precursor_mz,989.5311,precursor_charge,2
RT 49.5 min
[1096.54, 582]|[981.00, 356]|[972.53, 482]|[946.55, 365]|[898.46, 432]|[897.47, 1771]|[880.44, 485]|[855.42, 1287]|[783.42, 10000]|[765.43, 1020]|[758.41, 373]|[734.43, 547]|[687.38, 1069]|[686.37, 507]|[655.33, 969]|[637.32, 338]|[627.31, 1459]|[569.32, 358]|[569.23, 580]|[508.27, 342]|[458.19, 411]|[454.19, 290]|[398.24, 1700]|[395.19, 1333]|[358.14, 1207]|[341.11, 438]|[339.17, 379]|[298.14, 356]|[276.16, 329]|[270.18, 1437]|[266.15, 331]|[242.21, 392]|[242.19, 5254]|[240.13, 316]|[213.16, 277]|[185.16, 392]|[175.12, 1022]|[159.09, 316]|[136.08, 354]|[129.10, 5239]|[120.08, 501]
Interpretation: (cam)-VLQNDIDLLNPPAELEK [more likely than not]
Observed mass: 1977.048 Da
Ion assignments: 276.16 -> y2, 686.37 -> y6, 783.42 -> y7, 897.47 -> y8, 270.18 -> b2, 398.24 -> b3, 627.31 -> b5, 855.42 -> b7, 765.43 -> y7-H2O, 880.44 -> y8-NH3, 129.10 -> a1, 242.19 -> a2, 266.15 -> int. PPA, 298.14 -> int. PAE, 358.14 -> int. QND, 395.19 -> int. PPAE, 458.19 -> int. NDID, 508.27 -> int. PPAEL, 637.32 -> int. PPAELE

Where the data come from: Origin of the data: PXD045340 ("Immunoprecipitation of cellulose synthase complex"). Organism of origin: Arabidopsis thaliana. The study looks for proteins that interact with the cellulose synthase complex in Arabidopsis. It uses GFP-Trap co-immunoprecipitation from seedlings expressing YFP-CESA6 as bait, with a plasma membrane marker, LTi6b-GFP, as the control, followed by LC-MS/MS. Conditions of this sample: material: seedlings; genotype: expressing LTi6b-GFP; treatment: control bait LTi6b-GFP; time: 10 days old; extract: GFP-Trap immunoprecipitation, on-bead trypsin digest. Digested with trypsin. MS2 spectra: HCD, acquired on Q Exactive.